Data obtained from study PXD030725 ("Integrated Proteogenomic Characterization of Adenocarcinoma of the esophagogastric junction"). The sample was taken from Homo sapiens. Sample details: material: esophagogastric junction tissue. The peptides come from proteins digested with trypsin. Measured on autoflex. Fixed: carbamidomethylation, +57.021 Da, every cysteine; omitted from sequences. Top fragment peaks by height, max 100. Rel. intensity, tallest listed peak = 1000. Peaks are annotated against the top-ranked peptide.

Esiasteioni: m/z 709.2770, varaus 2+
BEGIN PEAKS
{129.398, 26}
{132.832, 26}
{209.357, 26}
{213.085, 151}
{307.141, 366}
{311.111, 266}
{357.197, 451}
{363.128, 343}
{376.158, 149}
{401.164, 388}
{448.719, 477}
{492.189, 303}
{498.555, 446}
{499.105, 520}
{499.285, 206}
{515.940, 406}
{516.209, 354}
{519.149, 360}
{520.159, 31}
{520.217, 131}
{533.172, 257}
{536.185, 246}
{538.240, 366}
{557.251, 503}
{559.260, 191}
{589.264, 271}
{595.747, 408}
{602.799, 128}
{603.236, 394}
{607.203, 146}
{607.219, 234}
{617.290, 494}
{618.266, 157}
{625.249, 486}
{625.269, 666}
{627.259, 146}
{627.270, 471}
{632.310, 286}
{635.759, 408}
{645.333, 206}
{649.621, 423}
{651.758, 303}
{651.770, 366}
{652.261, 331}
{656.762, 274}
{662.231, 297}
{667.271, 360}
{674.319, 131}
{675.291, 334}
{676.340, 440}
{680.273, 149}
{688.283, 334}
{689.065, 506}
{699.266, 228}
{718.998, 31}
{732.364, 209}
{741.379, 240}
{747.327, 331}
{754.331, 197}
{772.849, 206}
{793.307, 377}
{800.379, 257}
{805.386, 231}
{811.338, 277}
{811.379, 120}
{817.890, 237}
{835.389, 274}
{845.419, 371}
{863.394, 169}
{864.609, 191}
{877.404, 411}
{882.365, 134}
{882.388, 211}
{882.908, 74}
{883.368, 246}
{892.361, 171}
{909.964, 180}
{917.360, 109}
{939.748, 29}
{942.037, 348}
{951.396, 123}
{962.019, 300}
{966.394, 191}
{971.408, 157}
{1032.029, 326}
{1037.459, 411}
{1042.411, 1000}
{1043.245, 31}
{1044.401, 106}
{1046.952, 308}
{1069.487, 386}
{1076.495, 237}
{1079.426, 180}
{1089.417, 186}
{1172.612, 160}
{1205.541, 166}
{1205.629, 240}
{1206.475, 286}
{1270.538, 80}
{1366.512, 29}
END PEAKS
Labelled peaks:
307.141	y2 +CK
625.269	y6
811.338	y7 +W
882.388	y8 +A
1042.411	y9 +C
603.236	y10++ +Y
651.770	y11++ +P
213.085	b2 +DP
536.185	b4 +YC
607.219	b5 +A
793.307	b6 +W
376.158	y3-H2O
520.217	y5-H2O
Peptide matches:
1) DPYCAWSGSSCK, 0.99
Modifications: only the fixed ones
Elemental formula: C59H84N16O21S2
Calculated mass: 1416.5438 Da
Error: -3.1 ppm
Bond coverage: 7 of 11
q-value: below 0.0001
Source protein: Semaphorin-4B (SEMA4B, Q9NPR2)
Location: 540-551
Observed mass: 1416.539 Da